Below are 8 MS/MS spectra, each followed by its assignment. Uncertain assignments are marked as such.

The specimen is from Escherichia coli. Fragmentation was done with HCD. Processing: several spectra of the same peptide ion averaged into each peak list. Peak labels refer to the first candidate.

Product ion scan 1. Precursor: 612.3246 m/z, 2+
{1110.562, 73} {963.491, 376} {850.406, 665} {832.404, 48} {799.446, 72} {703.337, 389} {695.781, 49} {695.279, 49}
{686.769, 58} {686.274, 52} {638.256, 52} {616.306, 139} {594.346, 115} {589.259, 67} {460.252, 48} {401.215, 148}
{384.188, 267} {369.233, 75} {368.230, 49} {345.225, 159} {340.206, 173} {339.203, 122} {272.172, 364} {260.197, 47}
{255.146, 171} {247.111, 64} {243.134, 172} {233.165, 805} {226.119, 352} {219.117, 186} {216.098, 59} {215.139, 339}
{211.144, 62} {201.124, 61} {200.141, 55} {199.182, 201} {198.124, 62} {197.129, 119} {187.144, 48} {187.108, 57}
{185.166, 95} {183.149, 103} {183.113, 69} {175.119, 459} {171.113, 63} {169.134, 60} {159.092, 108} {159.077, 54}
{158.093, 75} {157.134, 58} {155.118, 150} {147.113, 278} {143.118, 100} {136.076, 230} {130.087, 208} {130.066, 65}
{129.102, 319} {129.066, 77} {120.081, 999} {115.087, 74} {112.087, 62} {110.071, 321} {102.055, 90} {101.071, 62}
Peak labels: F immonium 120.081, a2 233.165, y7 850.406, y1 175.119, y6 703.337, y8 963.491, int. QP 226.119, y3-NH3 384.188, y3 401.215, y5 616.306, E immonium 102.055, y1-NH3 158.093, y9 1110.562, R-NH3 immonium 112.087, Q immonium 101.071, int. QP-CO 198.124, int. SQ 216.098, y7-H2O 832.404
Best match: LFIFSSQPER, very strong

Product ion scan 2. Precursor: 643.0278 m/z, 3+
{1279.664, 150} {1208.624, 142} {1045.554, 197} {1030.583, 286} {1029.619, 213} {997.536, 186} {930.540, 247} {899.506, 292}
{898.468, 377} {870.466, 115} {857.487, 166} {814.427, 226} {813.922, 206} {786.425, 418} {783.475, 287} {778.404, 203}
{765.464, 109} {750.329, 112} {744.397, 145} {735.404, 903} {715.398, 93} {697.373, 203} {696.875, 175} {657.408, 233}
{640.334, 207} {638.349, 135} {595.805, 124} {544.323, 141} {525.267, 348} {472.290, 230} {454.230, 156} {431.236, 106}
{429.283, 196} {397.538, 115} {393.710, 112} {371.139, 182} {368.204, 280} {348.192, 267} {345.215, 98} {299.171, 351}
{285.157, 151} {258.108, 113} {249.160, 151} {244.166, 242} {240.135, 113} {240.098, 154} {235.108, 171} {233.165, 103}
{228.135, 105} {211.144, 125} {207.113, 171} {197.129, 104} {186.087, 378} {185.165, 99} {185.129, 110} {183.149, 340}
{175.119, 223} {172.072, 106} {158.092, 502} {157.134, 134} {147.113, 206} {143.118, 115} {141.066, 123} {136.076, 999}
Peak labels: Y immonium 136.076, y7 735.404, y8 898.468, y5 525.267, b8 783.475, y7^2 368.204, int. TFV 348.192, b9 930.540, b10 1029.619, y1 147.113, y9 997.536, y4 454.230, y6 638.349, b8-H2O 765.464, int. AVG 228.135
Best match: KLVAVGNTFVYPIAGYSK, strong

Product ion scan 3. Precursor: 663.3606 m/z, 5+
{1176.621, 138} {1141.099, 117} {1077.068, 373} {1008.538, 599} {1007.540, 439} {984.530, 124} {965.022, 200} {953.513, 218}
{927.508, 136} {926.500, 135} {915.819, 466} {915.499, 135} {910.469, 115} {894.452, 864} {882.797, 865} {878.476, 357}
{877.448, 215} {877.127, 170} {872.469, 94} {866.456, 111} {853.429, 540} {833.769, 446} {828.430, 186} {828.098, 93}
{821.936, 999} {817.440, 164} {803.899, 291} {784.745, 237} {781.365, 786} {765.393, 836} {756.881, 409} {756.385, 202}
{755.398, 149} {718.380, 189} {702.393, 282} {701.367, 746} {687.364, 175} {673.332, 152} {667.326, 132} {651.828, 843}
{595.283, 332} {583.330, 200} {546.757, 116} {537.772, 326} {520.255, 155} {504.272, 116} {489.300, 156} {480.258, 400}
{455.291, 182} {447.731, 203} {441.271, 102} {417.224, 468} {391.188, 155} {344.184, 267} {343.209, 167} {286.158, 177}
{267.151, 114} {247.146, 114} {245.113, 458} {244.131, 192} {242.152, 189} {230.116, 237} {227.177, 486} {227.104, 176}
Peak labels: y22^3 882.797, y17^2 1008.538, b2 227.177, y23^3 915.819, y21^3 833.769, y18^2 1077.068, y20^3 784.745, y24^3 953.513, y16^2 965.022, y18^3 718.380, b4 455.291, y6 817.440, y3 489.300, y20^2 1176.621, y15-H2O^2 927.508, y19^2 1141.099, int. DLLV 441.271
Best match: LIDLLVFFAQHSGEVLSRDELIDNVWKR, strong

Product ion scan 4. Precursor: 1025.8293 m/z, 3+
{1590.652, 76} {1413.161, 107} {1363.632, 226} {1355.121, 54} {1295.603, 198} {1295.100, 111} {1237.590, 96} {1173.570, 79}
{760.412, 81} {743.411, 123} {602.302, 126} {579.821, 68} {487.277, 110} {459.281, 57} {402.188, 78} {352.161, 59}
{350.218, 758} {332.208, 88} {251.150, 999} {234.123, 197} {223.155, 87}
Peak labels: b2 251.150, b3 350.218, y23^2 1363.632, y22^2 M+1 1295.603, b5 602.302, y12^2 743.411, y22^2 1295.100, b4 487.277, y24^2 1413.161, y21^2 1237.590, b3-H2O 332.208, a2 223.155, y6 760.412, b14 1590.652, y9^2 579.821, int. VHD 352.161, a4 459.281, y23-NH3^2 1355.121
Best match: LHVHDENNEC[Carbamidomethyl]GIGDVVEIREC[Carbamidomethyl]RPLSK, strong

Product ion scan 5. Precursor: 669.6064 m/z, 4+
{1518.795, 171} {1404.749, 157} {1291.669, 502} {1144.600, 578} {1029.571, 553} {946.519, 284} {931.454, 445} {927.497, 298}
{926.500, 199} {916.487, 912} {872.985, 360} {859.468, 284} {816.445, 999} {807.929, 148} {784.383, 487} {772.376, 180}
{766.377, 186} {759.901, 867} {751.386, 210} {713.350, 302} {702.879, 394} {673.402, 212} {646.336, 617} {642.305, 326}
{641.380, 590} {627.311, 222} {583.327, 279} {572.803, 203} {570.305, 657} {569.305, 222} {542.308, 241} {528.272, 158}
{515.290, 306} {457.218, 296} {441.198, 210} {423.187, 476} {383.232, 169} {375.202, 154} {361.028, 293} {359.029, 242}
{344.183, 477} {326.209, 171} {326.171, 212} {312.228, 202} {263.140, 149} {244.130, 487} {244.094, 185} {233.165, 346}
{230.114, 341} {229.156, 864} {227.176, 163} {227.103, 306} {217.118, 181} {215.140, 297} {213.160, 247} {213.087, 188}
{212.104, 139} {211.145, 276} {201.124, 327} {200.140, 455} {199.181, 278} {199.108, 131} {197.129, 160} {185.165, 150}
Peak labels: y14^2 816.445, y8 916.487, y13^2 759.901, y11^2 646.336, y10 1144.600, y9 1029.571, y11 1291.669, b9 784.383, a3 200.140, b10 931.454, y12^2 702.879, y15^2 872.985, b7 642.305, y9^2 515.290, b8 713.350, y7 859.468, y16^2 946.519, int. II-CO 199.181, y5 673.402, y13-NH3^2 751.386, y10^2 572.803, b9-H2O 766.377, int. GGE 244.094, y13 1518.795, int. II 227.176, y12 1404.749, int. NLF 375.202, y14-NH3^2 807.929
Best match: LGGEVADAAFIINLFDLGGEQRLEK, very strong

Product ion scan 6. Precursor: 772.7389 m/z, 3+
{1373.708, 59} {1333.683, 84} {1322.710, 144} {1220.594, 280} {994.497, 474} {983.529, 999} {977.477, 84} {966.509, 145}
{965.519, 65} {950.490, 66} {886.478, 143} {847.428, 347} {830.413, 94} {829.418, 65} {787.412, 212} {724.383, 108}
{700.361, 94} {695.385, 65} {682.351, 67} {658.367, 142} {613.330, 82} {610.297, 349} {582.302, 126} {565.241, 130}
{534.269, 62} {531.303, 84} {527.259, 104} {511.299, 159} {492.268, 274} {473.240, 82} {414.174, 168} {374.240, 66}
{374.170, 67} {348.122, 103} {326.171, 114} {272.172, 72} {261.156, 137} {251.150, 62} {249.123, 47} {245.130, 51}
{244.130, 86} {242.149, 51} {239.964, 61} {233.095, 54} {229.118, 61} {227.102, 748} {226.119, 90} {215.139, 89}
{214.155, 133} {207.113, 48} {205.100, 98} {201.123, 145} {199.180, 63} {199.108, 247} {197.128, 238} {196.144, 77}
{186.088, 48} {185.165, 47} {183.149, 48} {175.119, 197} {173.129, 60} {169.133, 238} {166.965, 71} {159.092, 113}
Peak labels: y8 983.529, int. PE 227.102, b8 994.497, int. PVEFH 610.297, b7 847.428, b10 1220.594, y8^2 492.268, int. PE-CO 199.108, int. PV-CO 169.133, int. PV 197.128, y6 787.412, int. EFH 414.174, y4 511.299, int. VE-CO 201.123, y8-NH3 966.509, y11 1322.710, y7 886.478, y5 658.367, y2 261.156, int. PVE 326.171, int. EFHI 527.259, b6 700.361, y2-NH3 244.130, b8-NH3 977.477, b11 1333.683, int. PVEF 473.240, b5 613.330, b6-H2O 682.351, int. FPE 374.170, y3 374.240, b7-H2O 829.418, y8-H2O 965.519, int. HI 251.150, int. VE 229.118, int. FP 245.130
Best match: KQNLESFFPEIPVEFHINK, very strong

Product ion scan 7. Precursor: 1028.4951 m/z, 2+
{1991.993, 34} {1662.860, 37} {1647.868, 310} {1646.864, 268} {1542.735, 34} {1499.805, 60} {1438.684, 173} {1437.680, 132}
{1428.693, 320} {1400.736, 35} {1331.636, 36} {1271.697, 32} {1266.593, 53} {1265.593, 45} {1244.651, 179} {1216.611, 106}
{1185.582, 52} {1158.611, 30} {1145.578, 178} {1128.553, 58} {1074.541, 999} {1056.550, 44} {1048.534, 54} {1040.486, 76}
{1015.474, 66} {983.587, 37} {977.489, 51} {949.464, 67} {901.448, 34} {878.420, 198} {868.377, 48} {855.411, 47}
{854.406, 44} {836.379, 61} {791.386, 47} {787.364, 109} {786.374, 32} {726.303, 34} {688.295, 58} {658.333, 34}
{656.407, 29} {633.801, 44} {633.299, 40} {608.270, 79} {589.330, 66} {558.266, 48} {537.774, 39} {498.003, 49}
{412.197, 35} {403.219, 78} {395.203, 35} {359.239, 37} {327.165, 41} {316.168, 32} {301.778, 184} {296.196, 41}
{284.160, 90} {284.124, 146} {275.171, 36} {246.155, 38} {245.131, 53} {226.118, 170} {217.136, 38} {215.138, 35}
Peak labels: y10 1074.541, y14 1428.693, y8 878.420, y11 1145.578, int. GPA 226.118, int. PDA 284.124, y12 1216.611, int. PVS 284.160, y5 589.330, y11-NH3 1128.553, b14 M+1 1266.593, y9 977.489, y7 791.386, b14 1265.593, y10^2 537.774, y2 246.155, y3 359.239, y13 1331.636
Best match: LGPASSN[Deamidated]PDAAPVSSDTEIAR, very strong

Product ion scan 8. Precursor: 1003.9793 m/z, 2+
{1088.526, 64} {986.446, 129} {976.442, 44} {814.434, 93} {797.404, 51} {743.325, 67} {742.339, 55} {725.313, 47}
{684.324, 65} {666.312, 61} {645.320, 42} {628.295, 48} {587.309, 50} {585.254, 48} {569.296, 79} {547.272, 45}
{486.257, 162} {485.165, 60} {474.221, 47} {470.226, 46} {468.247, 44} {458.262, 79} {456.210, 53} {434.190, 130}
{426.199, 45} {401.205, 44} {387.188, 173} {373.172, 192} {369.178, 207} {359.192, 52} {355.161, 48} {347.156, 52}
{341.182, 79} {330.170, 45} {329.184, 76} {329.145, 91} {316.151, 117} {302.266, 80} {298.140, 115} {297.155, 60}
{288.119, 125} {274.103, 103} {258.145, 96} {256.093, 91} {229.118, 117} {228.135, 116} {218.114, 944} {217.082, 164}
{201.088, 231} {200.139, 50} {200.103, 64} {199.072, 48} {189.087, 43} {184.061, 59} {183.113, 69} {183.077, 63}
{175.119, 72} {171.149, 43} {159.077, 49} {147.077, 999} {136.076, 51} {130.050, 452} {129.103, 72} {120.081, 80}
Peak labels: y1 147.077, y2 218.114, y1-NH3 130.050, y2-NH3 201.088, b4-H2O 369.178, int. DSAV 373.172, b4 387.188, int. N[Deamidated]T 217.082, b5 486.257, y4 434.190, int. SEA 288.119, b3 316.151, b2 229.118, int. NL 228.135, b3-H2O 298.140, int. DSA 274.103, int. SAV 258.145, b8 814.434, int. DSA-H2O 256.093, y3-H2O 329.145, b6-H2O 569.296, a5 458.262, int. TNL 329.184, b7-NH3 684.324, y2-H2O 200.103, a4 359.192, y3 347.156, b8-NH3 797.404, int. NL-CO 200.139, b6 587.309, int. SA 159.077, int. N[Deamidated]T-H2O 199.072, int. LSE 330.170, y5 547.272, b5-H2O 468.247, int. LSEA 401.205, int. N[Deamidated]T-CO 189.087
Best match: LDSAVTNLNN[Deamidated]TTTNLSEAQ, very weak or LDSAVTNLN[Deamidated]NTTTNLSEAQ, very weak or LDSAVTNLNNTTTN[Deamidated]LSEAQ, very weak or LDSAVTN[Deamidated]LNNTTTNLSEAQ, very weak
The fragments leave the site open.